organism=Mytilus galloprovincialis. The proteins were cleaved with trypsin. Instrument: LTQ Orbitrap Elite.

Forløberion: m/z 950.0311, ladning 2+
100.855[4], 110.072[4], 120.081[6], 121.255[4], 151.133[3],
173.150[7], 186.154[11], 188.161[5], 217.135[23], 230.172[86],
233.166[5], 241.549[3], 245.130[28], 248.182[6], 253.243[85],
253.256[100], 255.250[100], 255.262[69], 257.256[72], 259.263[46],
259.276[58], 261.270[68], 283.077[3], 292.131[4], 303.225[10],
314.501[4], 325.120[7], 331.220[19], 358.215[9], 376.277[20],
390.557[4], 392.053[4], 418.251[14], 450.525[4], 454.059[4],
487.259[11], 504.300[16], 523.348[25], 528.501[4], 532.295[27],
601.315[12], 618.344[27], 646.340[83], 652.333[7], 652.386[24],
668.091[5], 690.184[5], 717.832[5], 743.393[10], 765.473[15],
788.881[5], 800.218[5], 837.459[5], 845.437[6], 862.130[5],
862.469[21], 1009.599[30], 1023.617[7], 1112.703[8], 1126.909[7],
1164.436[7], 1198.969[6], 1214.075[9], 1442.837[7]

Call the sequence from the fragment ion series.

With a charge of 2+, the precursor at m/z 950.0311 amounts to 1898.048 Da as a neutral molecule.

y series, read from the C-terminus, beginning at water plus a proton (19.018):
y1 376.277: +357.259 = K(+229.16)
y2 523.348: +147.071 = F
y3 652.386: +129.038 = E
y4 765.473: +113.087 = L/I
y6 1009.599: +244.126 = a gap that fits F + P, or L/I + M (order open)
End of the y ladder to MH+: 889.46 = a gap (residues unknown)

b-ion ladder, read starting at the N-terminus, from a single proton (1.007):
b1 331.220: +330.213 = T with the terminal +229.16
b2 418.251: +87.031 = S
b3 532.295: +114.044 = N
b4 646.340: +114.045 = N
b5 743.393: +97.053 = P

Joining the ladders at b 743.393 and y 1009.599: 147.07 = F

That gives (+229.16)-TSNNPF<gap 244.126>LEFK(+229.16); these steps do not settle the rest. Mass does not tell L from I, so L stands for either.

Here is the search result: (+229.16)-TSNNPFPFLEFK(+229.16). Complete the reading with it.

244.126 Da is PF, whose residues add up to 244.121.
Calculated mass 1898.034 Da; observed 1898.048 Da.

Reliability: 0.99
Peaks accounted for: y_1 at 376.28, y_2 at 523.35, y_3 at 652.39, y_4 at 765.47, y_6 at 1009.60, b_1 at 331.22, b_2 at 418.25, b_3 at 532.30, b_4 at 646.34, b_5 at 743.39, a_1 at 303.23, a_3 at 504.30, a_4 at 618.34, internal PFL at 358.22, internal PFLE at 487.26, immonium F at 120.08, whole tag at 230.17